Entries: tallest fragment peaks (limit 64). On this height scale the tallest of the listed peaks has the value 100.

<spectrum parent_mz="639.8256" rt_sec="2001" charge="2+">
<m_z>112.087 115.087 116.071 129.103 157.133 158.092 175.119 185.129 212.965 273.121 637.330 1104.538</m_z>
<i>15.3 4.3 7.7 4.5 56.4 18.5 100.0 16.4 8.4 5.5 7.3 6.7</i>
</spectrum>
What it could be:
- ALADRDYALDR, probability 0.90
Chemical formula: C54H87N17O19
Peak annotations:
175.119: y1
637.330: y5
185.129: b2
1104.538: b10
158.092: y1-NH3
273.121: y2-NH3
157.133: a2
112.087: imm. R-NH3

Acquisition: Sample organism: Microbacterium sp. LEw-1055. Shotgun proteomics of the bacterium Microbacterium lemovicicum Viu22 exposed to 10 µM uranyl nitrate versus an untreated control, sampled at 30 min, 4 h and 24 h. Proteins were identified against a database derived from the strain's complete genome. The sample: strain: Viu22. enzyme=trypsin. Measured on Q Exactive HF.